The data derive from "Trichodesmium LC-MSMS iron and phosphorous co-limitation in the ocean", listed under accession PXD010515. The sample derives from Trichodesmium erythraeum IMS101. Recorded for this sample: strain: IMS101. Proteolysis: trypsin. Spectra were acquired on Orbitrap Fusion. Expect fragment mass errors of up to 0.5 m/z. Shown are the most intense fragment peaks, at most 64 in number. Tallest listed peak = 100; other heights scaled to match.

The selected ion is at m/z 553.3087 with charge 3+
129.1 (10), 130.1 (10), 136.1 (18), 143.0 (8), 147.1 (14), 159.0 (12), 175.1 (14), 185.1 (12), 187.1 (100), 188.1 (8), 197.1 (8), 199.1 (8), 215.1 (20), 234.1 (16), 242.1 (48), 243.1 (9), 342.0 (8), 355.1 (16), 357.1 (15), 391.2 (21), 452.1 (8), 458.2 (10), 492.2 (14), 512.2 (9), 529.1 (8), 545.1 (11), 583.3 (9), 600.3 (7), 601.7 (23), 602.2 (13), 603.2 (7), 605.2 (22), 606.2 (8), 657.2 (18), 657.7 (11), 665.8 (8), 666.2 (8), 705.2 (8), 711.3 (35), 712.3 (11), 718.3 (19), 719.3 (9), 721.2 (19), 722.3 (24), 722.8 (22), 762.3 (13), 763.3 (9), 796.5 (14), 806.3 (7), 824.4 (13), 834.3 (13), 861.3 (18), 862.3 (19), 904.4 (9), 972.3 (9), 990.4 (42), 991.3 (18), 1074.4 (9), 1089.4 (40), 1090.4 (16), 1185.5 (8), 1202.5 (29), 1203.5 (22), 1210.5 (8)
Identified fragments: y1 +K at 147.1; y2 +S at 234.1; y4 +EE at 492.2; y6 +NR at 762.3; y7 +V at 861.3; y8 +E at 990.4; y9 +V at 1089.4; y9++ at 545.1; y10 +L at 1202.5; y10++ at 601.7; y11++ +Q at 665.8; y12++ +L at 722.3; b2 +TI at 215.1; y10-NH3 at 1185.5; b2-H2O at 197.1; a2 at 187.1; y8 13C at 991.3; y9 13C at 1090.4; y10 13C at 1203.5
Candidate: TILQLVEVNREESK (prob. 99%)
Mods: none; Chemical formula: C71H124N20O25; Precursor mass error: -0.2 ppm; Intensity explained: 43%; Bonds covered: 10 of 13; Source protein: Glucokinase (glk, Q117X6); Residues: 14-27; Taxon: Trichodesmium erythraeum; Order not shown by the fragments: T1-I2, N9-R10